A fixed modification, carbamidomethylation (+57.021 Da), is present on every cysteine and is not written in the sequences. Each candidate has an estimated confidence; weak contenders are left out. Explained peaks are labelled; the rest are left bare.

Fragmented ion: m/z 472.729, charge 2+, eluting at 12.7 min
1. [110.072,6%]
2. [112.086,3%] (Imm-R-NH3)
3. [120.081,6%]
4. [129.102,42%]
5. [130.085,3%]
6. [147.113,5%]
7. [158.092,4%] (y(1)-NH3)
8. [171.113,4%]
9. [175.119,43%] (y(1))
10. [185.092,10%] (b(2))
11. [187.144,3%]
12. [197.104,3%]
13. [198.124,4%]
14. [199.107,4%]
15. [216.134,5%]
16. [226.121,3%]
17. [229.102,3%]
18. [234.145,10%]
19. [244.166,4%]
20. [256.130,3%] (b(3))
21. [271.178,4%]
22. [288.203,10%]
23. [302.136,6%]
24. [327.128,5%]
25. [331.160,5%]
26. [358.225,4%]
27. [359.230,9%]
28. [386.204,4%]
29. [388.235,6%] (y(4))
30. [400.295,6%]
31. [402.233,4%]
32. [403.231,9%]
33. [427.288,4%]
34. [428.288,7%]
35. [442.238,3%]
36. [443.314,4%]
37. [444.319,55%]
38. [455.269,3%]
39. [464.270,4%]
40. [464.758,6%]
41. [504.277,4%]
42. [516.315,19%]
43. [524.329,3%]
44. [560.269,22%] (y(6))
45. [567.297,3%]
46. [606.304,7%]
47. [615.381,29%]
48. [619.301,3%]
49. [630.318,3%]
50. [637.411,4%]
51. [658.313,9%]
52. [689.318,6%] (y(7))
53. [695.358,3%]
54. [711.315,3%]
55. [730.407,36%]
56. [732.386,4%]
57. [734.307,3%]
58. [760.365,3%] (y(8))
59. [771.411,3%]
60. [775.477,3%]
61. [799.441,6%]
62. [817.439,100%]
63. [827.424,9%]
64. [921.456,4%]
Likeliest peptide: [Acetyl]-AAAEGDGGVR, probability 90%
Modified residues: acetylation on the N-terminus; Molecular formula: C37H61N13O16; Calculated monoisotopic mass: 943.4359 Da; Cleavages seen: 5 of 9; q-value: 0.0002; Protein: Peroxisomal biogenesis factor 19 (PEX19, Q3SZD1); Position in protein: 2-11
Likely co-fragmented peptide: KSDVILDR, 2+, precursor 473.27. Ions: b(2) 216.134, b(3) 331.160, y(3) 403.231, y(4) 516.315, y(5) 615.381, y(6) 730.407, y(7) 817.439

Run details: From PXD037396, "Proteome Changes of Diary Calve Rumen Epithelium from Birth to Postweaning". The biological material was derived from Bos taurus. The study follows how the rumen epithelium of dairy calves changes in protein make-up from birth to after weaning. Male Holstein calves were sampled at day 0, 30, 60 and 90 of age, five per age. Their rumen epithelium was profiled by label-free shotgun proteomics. The sample: strain: Holstein; material: rumen epithelium. Cleavage enzyme: trypsin. MS2 spectra: HCD, acquired on Q Exactive HF.